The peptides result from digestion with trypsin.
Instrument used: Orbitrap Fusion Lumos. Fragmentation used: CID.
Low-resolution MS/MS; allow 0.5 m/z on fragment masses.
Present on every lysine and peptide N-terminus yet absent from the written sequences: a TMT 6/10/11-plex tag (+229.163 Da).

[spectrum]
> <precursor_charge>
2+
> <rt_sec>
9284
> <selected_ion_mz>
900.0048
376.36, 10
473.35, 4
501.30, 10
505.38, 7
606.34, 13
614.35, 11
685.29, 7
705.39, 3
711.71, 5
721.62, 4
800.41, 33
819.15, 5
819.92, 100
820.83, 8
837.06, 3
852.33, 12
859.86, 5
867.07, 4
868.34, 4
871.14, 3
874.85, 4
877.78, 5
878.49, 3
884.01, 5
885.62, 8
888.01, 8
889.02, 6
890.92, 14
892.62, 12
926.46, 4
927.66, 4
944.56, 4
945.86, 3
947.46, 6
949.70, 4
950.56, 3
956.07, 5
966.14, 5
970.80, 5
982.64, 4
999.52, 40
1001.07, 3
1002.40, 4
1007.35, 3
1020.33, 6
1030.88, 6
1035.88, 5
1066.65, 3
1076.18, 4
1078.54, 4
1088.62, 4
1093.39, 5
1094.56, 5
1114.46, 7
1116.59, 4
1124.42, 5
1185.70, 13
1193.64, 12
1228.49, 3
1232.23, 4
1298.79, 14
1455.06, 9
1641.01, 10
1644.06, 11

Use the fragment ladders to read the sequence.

Precursor m/z = 900.0048, charge = 2+, neutral mass = 1797.995 Da.

Series: y; read from: C-terminus; start: water plus a proton (19.018):
y1 376.36: +357.34 = K(+229.16)
y2 505.38: +129.02 = E
y3 606.34: +100.96 = T
y4 705.39: +99.05 = V
y5 852.33: +146.94 = F
y6 999.52: +147.19 = F
y7 1114.46: +114.94 = D
y8 1185.70: +71.24 = A
y9 1298.79: +113.09 = L/I
y(n) 1455.06: +156.27 = possibly R, or G + V
Last y ion to whole peptide (MH+): 343.94 = D with the terminal +229.16

b series, read from the N-terminus, beginning at a proton (1.007):
b(n) 501.30: +500.29 = possibly D + R, after taking off the terminal +229.16
b(n) 614.35: +113.05 = L/I
b(n) 685.29: +70.94 = A
b(n) 800.41: +115.12 = D
b(n) 947.46: +147.05 = F
b(n) 1094.56: +147.10 = F
b(n) 1193.64: +99.08 = V
Gap from the last b ion to MH+ - H2O: 587.35 = residues left unassigned

From these steps alone: D<156.27>LADFFVTEK. Leu and Ile weigh the same, so both are written L.

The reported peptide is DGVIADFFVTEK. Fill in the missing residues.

156.27 Da is GV, whose residues add up to 156.090.
The peptide's calculated mass is 1797.992 Da.

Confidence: very high
Assignments: 376.36 y1 | 473.35 a3 | 501.30 b3 | 505.38 y2 | 606.34 y3 | 614.35 b4 | 685.29 b5 | 705.39 y4 | 800.41 b6 | 852.33 y5 | 890.92 prec-H2O++ | 947.46 b7 | 982.64 y6-NH3 | 999.52 y6 | 1066.65 a8 | 1094.56 b8 | 1114.46 y7 | 1185.70 y8 | 1193.64 b9 | 1298.79 y9 | 1455.06 y11